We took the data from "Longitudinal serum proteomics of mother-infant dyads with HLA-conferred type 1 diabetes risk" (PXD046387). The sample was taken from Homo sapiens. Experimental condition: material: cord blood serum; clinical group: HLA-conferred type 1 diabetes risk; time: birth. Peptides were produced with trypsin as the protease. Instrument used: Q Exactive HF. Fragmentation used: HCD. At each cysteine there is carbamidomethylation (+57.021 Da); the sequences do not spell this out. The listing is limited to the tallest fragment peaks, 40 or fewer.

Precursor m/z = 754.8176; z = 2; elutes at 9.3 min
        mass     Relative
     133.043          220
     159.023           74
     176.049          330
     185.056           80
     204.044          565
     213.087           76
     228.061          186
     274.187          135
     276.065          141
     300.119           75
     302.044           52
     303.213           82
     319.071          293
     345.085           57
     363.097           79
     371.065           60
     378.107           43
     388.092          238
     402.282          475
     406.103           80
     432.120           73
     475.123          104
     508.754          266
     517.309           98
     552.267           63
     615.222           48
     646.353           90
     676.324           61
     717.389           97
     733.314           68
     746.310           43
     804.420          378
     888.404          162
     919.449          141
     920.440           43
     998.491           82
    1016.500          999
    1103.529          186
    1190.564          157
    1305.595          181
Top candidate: [Carbamyl]-CDSSPDSAEDVRK [very likely, 90%]
Formula: C57H93N19O27S
Peak identities: {"Imm-C(cam)": 133.043, "a1": 176.049, "b1": 204.044, "int(PD)": 213.087, "int(SPD)": 300.119, "y2": 303.213, "b2": 319.071, "a3": 378.107, "b3-H2O": 388.092, "y3": 402.282, "b3": 406.103, "b4-H2O": 475.123, "y9++": 508.754, "y4": 517.309, "y10++": 552.267, "int(PDSAED)": 615.222, "y5": 646.353, "y6": 717.389, "p-NH3++": 746.310, "y7": 804.420, "y8": 919.449, "y9-H2O": 998.491, "y9": 1016.500, "y10": 1103.529, "y11": 1190.564, "y12": 1305.595}